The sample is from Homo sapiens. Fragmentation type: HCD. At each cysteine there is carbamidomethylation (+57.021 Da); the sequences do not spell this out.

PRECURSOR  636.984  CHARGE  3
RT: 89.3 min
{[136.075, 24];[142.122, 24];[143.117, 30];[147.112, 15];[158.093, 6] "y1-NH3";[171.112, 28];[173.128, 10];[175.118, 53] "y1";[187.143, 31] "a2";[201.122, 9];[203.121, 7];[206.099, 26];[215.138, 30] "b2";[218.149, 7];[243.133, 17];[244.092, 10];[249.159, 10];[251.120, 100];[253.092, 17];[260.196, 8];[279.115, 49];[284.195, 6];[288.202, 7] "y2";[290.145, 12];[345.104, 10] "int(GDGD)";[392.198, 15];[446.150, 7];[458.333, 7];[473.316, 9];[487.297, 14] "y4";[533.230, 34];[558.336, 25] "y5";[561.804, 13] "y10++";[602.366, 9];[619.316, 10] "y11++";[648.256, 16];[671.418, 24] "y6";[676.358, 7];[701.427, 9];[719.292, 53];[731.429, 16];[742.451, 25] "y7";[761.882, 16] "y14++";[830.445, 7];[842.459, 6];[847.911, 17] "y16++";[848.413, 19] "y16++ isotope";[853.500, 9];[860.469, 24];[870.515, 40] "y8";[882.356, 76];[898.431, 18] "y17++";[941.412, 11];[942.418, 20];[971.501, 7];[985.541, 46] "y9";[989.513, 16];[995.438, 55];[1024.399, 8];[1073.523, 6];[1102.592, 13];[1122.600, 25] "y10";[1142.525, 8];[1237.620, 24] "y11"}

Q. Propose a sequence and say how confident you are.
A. ITGDGDIDHDQALAQAIR
Chance of being right: 99%